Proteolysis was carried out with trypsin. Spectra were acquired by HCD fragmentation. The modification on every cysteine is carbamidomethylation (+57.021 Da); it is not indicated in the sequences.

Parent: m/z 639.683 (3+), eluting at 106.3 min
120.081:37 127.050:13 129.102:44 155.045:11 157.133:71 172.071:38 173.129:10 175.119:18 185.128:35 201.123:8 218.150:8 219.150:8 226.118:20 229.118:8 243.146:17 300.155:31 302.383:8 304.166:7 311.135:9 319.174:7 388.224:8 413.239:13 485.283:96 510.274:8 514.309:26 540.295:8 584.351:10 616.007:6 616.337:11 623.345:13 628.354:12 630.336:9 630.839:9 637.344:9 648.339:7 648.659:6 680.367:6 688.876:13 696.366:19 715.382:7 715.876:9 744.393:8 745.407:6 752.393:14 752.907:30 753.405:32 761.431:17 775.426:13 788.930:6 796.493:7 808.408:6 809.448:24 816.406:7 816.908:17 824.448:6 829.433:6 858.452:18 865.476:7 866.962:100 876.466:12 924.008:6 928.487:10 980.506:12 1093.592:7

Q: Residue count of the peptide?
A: Peptide length = 16 residues.

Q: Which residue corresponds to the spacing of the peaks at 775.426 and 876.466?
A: The observed gap, 101.040, agrees with the residue mass of threonine (T), 101.048.

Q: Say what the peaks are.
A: 120.081 -> immonium F; 157.133 -> a2; 175.119 -> y1; 185.128 -> b2; 201.123 -> LD-CO internal; 229.118 -> LD internal; 243.146 -> NK internal; 300.155 -> b3; 413.239 -> b4; 514.309 -> y4; 616.007 -> y15+++; 616.337 -> y15+++ M+1; 623.345 -> b6-H2O; 628.354 -> y5; 630.336 -> y10-NH3++; 630.839 -> y10-NH3++ M+1; 696.366 -> y11++; 744.393 -> y12-NH3++; 752.907 -> y12++; 753.405 -> y12++ M+1; 775.426 -> y6; 809.448 -> y13++; 858.452 -> y7-H2O; 866.962 -> y14++; 876.466 -> y7; 928.487 -> b8

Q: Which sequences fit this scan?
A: ALDLLDRMLTFNPNKR, very high